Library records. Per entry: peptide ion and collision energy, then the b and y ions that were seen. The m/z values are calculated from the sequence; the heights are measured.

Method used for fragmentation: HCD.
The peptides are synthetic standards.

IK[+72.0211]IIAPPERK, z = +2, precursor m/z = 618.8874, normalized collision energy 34
<peaks>
147.113 : 18 y1;
303.214 : 5 y2;
313.685 : 2 y5²⁺;
314.207 : 100 b2;
349.203 : 1 y6²⁺;
405.745 : 1 y7²⁺;
427.292 : 44 b3;
529.309 : 4 y4;
540.376 : 6 b4;
562.345 : 8 y9²⁺;
611.413 : 2 b5;
626.362 : 76 y5;
697.399 : 55 y6;
810.483 : 74 y7;
923.567 : 96 y8;
1123.683 : 4 y9
</peaks>

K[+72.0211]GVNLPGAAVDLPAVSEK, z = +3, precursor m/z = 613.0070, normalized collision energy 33
<peaks>
147.113 : 10 y1;
258.145 : 8 b2;
276.155 : 4 y2;
315.676 : 11 y6²⁺;
341.200 : 5 b6²⁺;
357.213 : 6 b3;
363.187 : 31 y3;
369.711 : 19 b7²⁺;
372.219 : 3 y7²⁺;
405.229 : 12 b8²⁺;
440.748 : 4 b9²⁺;
462.256 : 13 y4;
471.256 : 14 b4;
479.266 : 1 y9²⁺;
533.293 : 8 y5;
584.340 : 55 b5;
627.340 : 3 y13²⁺;
630.346 : 100 y6;
681.393 : 2 b6;
738.414 : 47 b7;
743.430 : 26 y7;
809.452 : 24 b8;
858.457 : 70 y8;
880.489 : 30 b9;
957.525 : 24 y9;
1028.562 : 12 y10;
1094.584 : 6 b11;
1156.621 : 5 y12
</peaks>

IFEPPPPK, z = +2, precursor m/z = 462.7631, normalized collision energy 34
<peaks>
147.113 : 8 y1;
219.639 : 1 y4²⁺;
244.166 : 23 y2;
261.160 : 30 b2;
268.166 : 10 y5²⁺;
341.218 : 85 y3;
390.202 : 2 b3;
438.271 : 86 y4;
487.255 : 1 b4;
535.324 : 100 y5;
584.308 : 2 b5;
664.366 : 12 y6;
811.435 : 11 y7
</peaks>